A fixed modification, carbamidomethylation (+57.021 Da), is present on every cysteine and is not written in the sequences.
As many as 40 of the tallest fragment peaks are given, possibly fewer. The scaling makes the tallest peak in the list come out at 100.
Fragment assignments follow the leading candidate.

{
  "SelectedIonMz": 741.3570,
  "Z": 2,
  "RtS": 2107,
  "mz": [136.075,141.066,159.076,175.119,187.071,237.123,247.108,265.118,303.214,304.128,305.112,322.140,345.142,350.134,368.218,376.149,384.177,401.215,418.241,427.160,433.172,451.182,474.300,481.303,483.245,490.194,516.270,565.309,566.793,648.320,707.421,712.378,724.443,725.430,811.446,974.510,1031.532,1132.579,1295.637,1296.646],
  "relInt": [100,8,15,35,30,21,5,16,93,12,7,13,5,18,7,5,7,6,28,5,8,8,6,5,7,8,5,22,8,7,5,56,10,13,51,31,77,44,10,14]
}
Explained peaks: 175.12 y_1 +R, 303.21 y_2 +K, 418.24 y_3 +N(deam), 565.31 y_4 +F, 712.38 y_5 +F, 811.45 y_6 +V, 974.51 y_7 +Y, 1031.53 y_8 +G, 516.27 y_8^2+, 1132.58 y_9 +T, 566.79 y_9^2+, 1295.64 y_10 +Y, 648.32 y_10^2+, 187.07 b_2 +GE, 350.13 b_3 +Y, 451.18 b_4 +T, 401.22 y_3-NH3, 433.17 b_4-H2O, 490.19 b_5-H2O, 159.08 a_2, 322.14 a_3, 237.12 internal-YT-CO, 247.11 internal-YT-H2O, 265.12 internal-YT, 136.08 imm Y, 1296.65 y_10 isotope
Peptide call: GEYTGYVFFN(deam)KR
Estimated probability: 99%
PTMs: deamidation on N10
Chemical formula: C70H96N16O20
Calculated mass: 1480.6987 Da
Matched intensity: 88%
Bond coverage: 10 of 11
Neutral mass: 1480.699 Da

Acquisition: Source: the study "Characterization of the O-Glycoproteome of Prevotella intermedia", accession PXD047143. The sample analysed here came from Prevotella intermedia ATCC 25611 = DSM 20706. The sample: strain: ATCC 25611. The digest was prepared with trypsin. Run on Orbitrap Fusion Lumos.